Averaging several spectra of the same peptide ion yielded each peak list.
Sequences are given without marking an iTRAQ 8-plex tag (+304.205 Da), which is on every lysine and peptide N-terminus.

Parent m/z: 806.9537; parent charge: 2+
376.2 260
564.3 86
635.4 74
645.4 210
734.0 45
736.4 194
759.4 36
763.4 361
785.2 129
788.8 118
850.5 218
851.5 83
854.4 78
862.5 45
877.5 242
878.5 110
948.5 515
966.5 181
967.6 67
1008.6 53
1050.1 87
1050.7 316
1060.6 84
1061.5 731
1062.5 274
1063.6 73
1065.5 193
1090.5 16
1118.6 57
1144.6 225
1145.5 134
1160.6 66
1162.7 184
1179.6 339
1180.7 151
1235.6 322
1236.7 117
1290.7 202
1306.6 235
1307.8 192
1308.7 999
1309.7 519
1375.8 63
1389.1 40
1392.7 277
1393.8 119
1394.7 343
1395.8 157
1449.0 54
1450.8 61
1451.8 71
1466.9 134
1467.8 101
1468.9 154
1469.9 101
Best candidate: EEAENAITK
Estimated confidence: 99%
Mods: only the fixed ones
Formula: C55[13C]14H117N17[15N]2O24
Monoisotopic mass: 1611.8929 Da
Matched intensity: 38%
Fragment annotation: 736.4 y4 | 850.5 y5 | 1050.7 y7 | 1179.6 y8 | 763.4 b4 | 877.5 b5 | 948.5 b6 | 1061.5 b7 | 1144.6 b8-H2O | 1162.7 b8 or y8-NH3 | 851.5 y5 13C | 878.5 b5 13C | 1062.5 b7 13C | 1180.7 y8 13C

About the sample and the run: Sampled organism(s): Arabidopsis thaliana. Ion dissociation was performed by CID. The fragment scans are low resolution (about ±0.5 m/z).